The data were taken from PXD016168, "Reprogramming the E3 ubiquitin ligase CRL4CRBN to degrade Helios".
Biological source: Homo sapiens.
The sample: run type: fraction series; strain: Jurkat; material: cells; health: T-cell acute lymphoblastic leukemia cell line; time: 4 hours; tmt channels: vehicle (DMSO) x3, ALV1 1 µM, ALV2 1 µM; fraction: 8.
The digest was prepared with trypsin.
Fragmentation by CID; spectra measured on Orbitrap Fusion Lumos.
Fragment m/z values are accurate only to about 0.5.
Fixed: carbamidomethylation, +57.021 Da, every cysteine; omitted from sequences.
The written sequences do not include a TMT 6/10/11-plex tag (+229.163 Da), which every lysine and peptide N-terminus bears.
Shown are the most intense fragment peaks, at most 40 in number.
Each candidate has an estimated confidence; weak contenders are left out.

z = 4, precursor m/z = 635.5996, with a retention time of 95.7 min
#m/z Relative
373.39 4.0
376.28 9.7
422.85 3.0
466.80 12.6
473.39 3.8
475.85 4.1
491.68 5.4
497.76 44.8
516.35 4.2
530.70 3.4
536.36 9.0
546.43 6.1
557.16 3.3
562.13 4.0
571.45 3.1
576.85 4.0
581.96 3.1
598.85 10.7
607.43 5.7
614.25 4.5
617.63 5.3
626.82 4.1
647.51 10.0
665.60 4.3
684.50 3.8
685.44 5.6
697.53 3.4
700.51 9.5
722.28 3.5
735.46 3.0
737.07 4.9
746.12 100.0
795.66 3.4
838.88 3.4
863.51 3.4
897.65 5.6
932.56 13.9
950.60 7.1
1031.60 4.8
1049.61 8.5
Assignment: VLEEYSVPCAHAAHVTGLK (confidence 0.99)
Mods: only the fixed ones; Formula: C108[13C]8H185N27[15N]2O32S; Monoisotopic mass: 2538.3670 Da; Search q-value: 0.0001; Protein match: tRNA (34-2'-O)-methyltransferase regulator WDR6 (WDR6, Q9NNW5); Organism: Homo sapiens; Measured neutral mass: 2538.369 Da; Order not fixed by the main ion series: V1-E3, H11-H14, G17-L18
Fragment matches: 376.28 [y1], 497.76 [y12+++], 546.43 [y3], 571.45 [b3], 581.96 [y9++], 598.85 [b14+++], 617.63 [y10++], 647.51 [y4], 697.53 [y11++], 700.51 [b4], 746.12 [y12++], 795.66 [y13++], 863.51 [b5], 897.65 [b14++], 932.56 [b6-H2O], 950.60 [b6], 1031.60 [b7-H2O], 1049.61 [b7 or y17++]